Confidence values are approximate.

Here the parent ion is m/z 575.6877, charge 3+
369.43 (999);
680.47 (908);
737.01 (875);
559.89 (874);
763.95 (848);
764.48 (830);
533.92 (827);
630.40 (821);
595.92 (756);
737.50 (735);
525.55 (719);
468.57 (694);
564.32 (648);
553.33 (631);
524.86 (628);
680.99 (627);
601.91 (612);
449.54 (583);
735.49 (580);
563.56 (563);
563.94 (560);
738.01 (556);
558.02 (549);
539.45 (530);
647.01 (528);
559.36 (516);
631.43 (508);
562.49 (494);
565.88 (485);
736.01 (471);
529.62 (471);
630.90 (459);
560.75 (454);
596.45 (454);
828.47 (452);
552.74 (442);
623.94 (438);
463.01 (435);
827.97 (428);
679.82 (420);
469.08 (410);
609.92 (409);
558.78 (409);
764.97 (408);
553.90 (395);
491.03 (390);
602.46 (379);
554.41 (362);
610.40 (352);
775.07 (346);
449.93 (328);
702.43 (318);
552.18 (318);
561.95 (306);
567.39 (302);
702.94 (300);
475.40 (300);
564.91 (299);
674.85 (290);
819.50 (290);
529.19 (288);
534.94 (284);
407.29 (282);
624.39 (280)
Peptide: NHIIK[+229.1629]DQLASK[+229.1629], low
Peak assignments: {"b8++": 596.45, "y7++": 624.39, "y8++": 680.99, "y9++": 737.50}

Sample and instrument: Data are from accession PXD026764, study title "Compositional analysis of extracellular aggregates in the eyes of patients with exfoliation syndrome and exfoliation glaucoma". The specimen is from Homo sapiens. Protein digestion was performed with trypsin. Instrument = Orbitrap Fusion; fragmentation = CID. MS2 resolution: low (0.5 m/z tolerance).